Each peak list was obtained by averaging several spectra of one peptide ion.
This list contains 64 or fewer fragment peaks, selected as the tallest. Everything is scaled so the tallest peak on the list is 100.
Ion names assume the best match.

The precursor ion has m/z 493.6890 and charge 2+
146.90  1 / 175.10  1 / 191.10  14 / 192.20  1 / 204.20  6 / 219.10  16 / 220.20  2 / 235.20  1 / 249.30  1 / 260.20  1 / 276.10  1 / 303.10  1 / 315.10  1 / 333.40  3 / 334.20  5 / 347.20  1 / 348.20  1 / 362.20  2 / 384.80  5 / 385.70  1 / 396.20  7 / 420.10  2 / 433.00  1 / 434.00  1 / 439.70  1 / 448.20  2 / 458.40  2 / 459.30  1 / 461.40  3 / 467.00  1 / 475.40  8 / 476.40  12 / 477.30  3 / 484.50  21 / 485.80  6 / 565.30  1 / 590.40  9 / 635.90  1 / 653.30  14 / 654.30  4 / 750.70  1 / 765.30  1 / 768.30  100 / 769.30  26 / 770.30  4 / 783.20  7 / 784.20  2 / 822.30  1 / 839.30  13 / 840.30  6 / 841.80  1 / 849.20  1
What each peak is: y2 (204.20); y3 (333.40); y5 (653.30); y6 (768.30); y6^2 (384.80); y7 (839.30); y7^2 (420.10); b2 (219.10); b3 (334.20); b6 (783.20); b7 (840.30); a2 (191.10); p-18^2 (484.50); y6 isotope (769.30); b6 isotope (784.20)
Sequences that fit: {"FADC(+57.02)C(+57.02)EGK": "99%"}
Molecular formula: C39H59N11O15S2 | Share of listed intensity explained: 72% | Backbone bonds with an ion: 6 of 7 | Order not fixed by the main ion series: none

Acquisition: Material from Gallus gallus was analysed. The fragmentation method was CID. The fragment scans are low resolution (about ±0.5 m/z).